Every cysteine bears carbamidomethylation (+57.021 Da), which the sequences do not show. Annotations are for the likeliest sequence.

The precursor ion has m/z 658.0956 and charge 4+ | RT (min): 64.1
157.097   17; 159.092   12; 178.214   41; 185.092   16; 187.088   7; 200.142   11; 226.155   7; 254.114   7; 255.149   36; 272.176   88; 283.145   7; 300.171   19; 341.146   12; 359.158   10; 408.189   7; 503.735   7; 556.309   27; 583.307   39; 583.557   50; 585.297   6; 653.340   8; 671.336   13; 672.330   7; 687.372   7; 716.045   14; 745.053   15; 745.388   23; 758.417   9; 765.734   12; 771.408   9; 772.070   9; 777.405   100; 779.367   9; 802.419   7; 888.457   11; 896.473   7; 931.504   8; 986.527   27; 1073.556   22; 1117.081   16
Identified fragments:
y6	556.309
y7 +N[Deamidated]	671.336
y19^2	986.527
y21^2 +SS	1073.556
y21^3	716.045
y22^2 +S	1117.081
y22^3	745.053
y23^3 +P	777.405
y23^4	583.307
b2 +WL	300.171
a2	272.176
internal PS-CO	157.097
internal PS	185.092
internal PK	226.155
internal PSSS	359.158
Imm-W	159.092
y23^4 iso1	583.557
y22^3 iso1	745.388
Hits:
  WLPSSSPVTGYRVTTTPKN[Deamidated]GPGPTK	90%
Mods: deamidation on N19
Chemical formula: C118H185N31O37
Calculated mass: 2628.3548 Da
Error: -0.6 ppm
Explained intensity: 68%
Cleavages seen: 6 of 24
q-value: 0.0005
Protein's organism: Macaca mulatta
Order taken from the database: W1-L2, P7-K18, G20-K25

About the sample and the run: Taxonomy: Macaca mulatta. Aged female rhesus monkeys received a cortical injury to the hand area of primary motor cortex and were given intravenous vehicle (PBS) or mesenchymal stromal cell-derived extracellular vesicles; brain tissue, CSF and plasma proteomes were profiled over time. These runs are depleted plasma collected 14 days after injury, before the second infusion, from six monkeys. Sample details: material: depleted plasma; health: cortical injury of primary motor cortex; time: 14 days after injury (before second infusion). For digestion, trypsin was used. Mass spectrometer: Orbitrap Fusion Lumos. Fragmentation method: HCD.